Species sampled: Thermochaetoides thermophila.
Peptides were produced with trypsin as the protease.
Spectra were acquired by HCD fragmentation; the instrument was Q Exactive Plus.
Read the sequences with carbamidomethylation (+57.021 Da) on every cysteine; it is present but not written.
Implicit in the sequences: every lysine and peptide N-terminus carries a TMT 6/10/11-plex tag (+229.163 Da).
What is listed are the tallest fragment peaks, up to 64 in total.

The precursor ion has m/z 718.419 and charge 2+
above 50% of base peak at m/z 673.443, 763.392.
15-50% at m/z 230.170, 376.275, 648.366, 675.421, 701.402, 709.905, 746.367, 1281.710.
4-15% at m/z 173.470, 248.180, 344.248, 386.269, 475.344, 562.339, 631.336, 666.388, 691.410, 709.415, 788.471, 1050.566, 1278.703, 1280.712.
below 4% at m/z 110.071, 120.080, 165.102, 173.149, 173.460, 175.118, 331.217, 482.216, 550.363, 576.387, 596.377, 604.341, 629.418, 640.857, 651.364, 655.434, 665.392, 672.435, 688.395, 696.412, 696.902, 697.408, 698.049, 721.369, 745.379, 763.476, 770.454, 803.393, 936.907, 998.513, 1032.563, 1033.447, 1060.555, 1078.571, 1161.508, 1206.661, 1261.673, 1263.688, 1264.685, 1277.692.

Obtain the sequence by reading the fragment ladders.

With a charge of 2+, the precursor at m/z 718.419 amounts to 1434.823 Da as a neutral molecule.

Series: y; read from: C-terminus; start: water plus a proton (19.018):
y1 376.275: +357.257 = K(+229.16)
y2 475.344: +99.069 = V
y3 576.387: +101.043 = T
y4 673.443: +97.056 = P
y5 788.471: +115.028 = D
y7 1050.566: +262.095 = perhaps D + F, or M + M (order unknown)
From: last y ion; to: whole peptide (MH+); difference: 385.26 = R with the terminal +229.16

For the b series, read from the N-terminus and start from a proton (1.007):
b1 386.269: +385.262 = R with the terminal +229.16
b3 648.366: +262.097 = perhaps D + F, or M + M (order unknown)
b4 763.392: +115.026 = D
b 1060.555: +297.163 = an open gap
Gap from the last b ion to MH+ - H2O: 357.27 = K(+229.16)

The steps fix R(262.097 Da)DPTVK, where a mass stands for residues that they leave open.

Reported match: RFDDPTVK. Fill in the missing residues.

Gap 262.097 -> FD (262.095)
Its calculated mass is 1434.824 Da, and the precursor gives 1434.823.

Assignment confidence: 0.99
Peak annotations:
120.080 → Imm-F
230.170 → whole tag
376.275 → y1
386.269 → b1
475.344 → y2
576.387 → y3
631.336 → b3-NH3
648.366 → b3
655.434 → y4-H2O
673.443 → y4
709.415 → prec-H2O^2+
709.905 → prec-NH3^2+
745.379 → b4-H2O
746.367 → b4-NH3
763.392 → b4
770.454 → y5-H2O
788.471 → y5
1032.563 → y7-H2O
1050.566 → y7
1060.555 → b7